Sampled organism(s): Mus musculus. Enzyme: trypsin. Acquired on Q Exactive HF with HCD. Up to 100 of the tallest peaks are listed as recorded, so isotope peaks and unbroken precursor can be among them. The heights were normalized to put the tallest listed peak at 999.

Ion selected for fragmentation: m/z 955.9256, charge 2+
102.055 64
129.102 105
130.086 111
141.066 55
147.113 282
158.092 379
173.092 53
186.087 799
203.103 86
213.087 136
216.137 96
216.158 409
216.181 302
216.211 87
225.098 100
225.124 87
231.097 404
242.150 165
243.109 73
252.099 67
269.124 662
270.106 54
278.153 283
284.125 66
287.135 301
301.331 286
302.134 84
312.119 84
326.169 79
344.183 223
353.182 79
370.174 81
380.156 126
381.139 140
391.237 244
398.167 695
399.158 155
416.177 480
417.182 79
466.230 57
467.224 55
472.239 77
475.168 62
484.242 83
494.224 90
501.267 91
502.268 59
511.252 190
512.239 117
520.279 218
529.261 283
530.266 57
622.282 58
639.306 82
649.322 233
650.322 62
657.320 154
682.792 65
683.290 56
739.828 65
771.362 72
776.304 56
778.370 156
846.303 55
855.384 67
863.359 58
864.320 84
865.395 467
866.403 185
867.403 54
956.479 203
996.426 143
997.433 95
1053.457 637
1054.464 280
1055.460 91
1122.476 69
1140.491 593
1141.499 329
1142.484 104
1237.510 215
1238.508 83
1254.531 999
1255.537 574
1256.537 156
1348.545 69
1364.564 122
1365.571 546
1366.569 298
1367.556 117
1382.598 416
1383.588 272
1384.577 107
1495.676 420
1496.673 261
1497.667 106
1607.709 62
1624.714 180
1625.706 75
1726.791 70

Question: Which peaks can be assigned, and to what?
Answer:
- y1, 147.113
- y2, 278.153
- y3, 391.237
- y4, 520.279
- y5, 649.322
- y6, 778.370
- y7, 865.395
- y9, 1053.457
- y10, 1140.491
- y11, 1254.531
- y12, 1382.598
- y13, 1495.676
- y14, 1624.714
- b2, 186.087
- b3, 287.135
- b4, 416.177
- b5, 529.261
- b6, 657.320
- b7, 771.362
- y1-H2O, 129.102
- y1-NH3, 130.086
- y4-H2O, 502.268
- y10-H2O, 1122.476
- y11-NH3, 1237.510
- y12-NH3, 1365.571
- y12-H2O++, 682.792
- y13-NH3++, 739.828
- b3-H2O, 269.124
- b3-NH3, 270.106
- b4-H2O, 398.167
- b5-H2O, 511.252
- b5-NH3, 512.239
- b6-H2O, 639.306
- a2, 158.092
- a5, 501.267
- int. AT, 173.092
- int. TE-CO, 203.103
- int. TE-H2O, 213.087
- int. TE, 231.097
- int. LQ, 242.150
- int. QN, 243.109
- int. ATE-H2O, 284.125
- int. ATE, 302.134
- int. TEL-H2O, 326.169
- int. TEL, 344.183
- int. TELQ, 472.239
- int. SEEE, 475.168
- imm. E, 102.055
- b4 isotope, 417.182
- b5 isotope, 530.266
- y5 isotope, 650.322
- y12-H2O++ isotope, 683.290
- y7 isotope, 866.403
- y7 2nd isotope, 867.403
- y9 isotope, 1054.464
- y9 2nd isotope, 1055.460
- y10 isotope, 1141.499
- y11-NH3 isotope, 1238.508
- y11 isotope, 1255.537
- y11 2nd isotope, 1256.537
- y12-NH3 isotope, 1366.569
- y13 isotope, 1496.673
- y13 2nd isotope, 1497.667
- y14 isotope, 1625.706

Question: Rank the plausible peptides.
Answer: NATELQNSGMSEEELMK
Probability: 99%

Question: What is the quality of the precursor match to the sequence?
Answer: The theoretical m/z is 955.9271, which gives an error of -1.6 ppm.

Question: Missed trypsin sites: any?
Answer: No.

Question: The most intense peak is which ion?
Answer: The identity of the m/z 1254.531 peak is y11: the last 11 residues (NSGMSEEELMK), charge 1+.